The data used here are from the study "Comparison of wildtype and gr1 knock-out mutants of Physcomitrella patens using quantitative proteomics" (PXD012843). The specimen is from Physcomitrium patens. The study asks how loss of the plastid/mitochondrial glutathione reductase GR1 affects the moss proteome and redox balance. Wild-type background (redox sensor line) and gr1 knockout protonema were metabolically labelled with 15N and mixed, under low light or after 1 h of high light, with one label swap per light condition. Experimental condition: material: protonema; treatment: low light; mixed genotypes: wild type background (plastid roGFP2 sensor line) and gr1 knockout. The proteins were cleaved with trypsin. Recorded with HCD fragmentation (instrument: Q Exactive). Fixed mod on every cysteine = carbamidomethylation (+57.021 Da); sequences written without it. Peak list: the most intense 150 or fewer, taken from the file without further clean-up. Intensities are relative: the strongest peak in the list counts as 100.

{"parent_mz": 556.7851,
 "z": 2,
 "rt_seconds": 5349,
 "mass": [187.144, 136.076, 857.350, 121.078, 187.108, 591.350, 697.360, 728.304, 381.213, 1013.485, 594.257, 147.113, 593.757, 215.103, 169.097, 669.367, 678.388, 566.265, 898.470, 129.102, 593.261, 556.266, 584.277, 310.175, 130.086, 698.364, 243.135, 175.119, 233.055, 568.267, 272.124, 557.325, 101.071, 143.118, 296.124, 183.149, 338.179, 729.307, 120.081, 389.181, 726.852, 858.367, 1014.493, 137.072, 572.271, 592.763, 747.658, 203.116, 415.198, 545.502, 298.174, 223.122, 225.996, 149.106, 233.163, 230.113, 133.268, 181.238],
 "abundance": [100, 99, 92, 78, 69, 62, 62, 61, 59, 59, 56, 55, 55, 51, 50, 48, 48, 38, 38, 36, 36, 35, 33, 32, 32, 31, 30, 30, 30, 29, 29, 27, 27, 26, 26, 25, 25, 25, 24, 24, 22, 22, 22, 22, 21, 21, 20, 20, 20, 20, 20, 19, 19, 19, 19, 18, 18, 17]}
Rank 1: VDGYSPIYAK (high, 99%)
Modified residues: none
Formula: C52H77N11O16
Intensity explained: 32%
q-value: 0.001
Observed mass: 1111.556 Da
Specificity: one end was not made by the enzyme
Residues the ladder does not order: P6-I7, Y8-A9
Labelled peaks: 129.102: y1-H2O; 130.086: y1-NH3; 136.076: imm Y; 147.113: y1; 187.108: a2; 215.103: b2; 272.124: b3; 298.174: SPI internal; 381.213: y3; 591.350: y5; 678.388: y6; 898.470: y8; 1013.485: y9; 1014.493: y9 isotope